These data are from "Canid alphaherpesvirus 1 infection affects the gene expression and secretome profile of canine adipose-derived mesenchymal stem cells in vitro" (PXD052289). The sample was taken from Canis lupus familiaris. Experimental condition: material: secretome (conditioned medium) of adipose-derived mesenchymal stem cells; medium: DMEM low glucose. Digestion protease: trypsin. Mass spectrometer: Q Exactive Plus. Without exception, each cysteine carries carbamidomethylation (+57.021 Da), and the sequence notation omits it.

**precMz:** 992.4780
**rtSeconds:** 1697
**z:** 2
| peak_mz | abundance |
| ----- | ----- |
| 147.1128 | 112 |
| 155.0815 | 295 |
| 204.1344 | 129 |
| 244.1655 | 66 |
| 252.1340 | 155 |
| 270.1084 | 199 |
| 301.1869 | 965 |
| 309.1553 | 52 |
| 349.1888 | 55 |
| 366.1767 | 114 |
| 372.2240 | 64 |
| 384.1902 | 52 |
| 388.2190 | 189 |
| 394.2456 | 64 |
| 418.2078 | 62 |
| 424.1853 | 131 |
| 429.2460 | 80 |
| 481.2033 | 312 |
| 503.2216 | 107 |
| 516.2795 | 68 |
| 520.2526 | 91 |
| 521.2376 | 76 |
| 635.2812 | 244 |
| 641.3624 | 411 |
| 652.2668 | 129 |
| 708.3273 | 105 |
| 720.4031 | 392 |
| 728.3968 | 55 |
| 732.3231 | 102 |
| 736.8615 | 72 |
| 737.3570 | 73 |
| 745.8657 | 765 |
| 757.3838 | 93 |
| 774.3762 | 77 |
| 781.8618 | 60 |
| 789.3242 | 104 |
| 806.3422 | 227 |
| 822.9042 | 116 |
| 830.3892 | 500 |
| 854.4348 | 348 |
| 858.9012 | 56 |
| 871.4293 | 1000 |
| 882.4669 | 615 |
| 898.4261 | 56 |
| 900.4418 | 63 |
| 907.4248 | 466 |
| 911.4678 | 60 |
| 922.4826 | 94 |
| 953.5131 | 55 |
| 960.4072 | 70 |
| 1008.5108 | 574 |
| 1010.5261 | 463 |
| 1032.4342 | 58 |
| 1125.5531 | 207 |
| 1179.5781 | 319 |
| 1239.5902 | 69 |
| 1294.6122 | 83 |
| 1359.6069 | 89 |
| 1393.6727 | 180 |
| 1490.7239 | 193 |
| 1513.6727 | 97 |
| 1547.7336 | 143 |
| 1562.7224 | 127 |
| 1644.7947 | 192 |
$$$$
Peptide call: GLPGPPGNN[+0.9840]GNPGPPGSSGAPGK
Certainty: good
Next best: nothing close
Formula: C84H130N26O30
Calculated mass: 1982.9446 Da
Precursor mass error: -1.6 ppm
Intensity explained: 39%
Cleavages seen: 15 of 22
Protein's organism: Canis lupus
Precursor neutral mass: 1982.941 Da
Explained peaks:
147.1128  y1+
204.1344  y2+
252.1340  internal-PGP
301.1869  y3+
309.1553  internal-GPPG
349.1888  internal-PGPP
366.1767  internal-PPGN
372.2240  y4+
429.2460  y5+
481.2033  internal-PPGNN[+0.9840]
516.2795  y6+
520.2526  internal-PGPPGN
757.3838  y9+
781.8618  y18++
830.3892  y19++
854.4348  y10+
858.9012  y20++
898.4261  y21-H2O++
907.4248  y21++
1008.5108  y12+
1179.5781  y14+
1294.6122  y15+
1562.7224  y18+